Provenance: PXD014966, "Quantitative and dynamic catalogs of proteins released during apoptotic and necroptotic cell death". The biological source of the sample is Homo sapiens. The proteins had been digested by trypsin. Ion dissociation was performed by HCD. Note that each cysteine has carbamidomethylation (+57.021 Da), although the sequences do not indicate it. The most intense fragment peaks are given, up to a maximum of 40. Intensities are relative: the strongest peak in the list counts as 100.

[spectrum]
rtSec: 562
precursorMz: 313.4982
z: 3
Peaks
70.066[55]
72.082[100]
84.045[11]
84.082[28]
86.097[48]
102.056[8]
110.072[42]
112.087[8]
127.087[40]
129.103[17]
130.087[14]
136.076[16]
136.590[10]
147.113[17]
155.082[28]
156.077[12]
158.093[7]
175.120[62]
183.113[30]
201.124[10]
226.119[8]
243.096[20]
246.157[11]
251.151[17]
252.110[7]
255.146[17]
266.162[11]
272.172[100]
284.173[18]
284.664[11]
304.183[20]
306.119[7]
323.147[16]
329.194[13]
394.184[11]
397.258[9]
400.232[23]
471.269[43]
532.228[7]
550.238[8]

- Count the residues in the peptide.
  9 amino acid residues.

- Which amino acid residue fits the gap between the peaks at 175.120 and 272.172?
  Gap 97.052: proline (P), residue mass 97.053.

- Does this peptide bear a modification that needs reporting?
  Negative.

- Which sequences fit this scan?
  ANHASSVPR, probability 0.99

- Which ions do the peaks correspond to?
  y1	175.120
y2	272.172
y2(2+)	136.590
b3	323.147
b4	394.184
y2-NH3	255.146
b3-NH3	306.119
b6-H2O	550.238
a2	158.093
internal NH	252.110
P immonium	70.066
V immonium	72.082
H immonium	110.072
R-NH3 immonium	112.087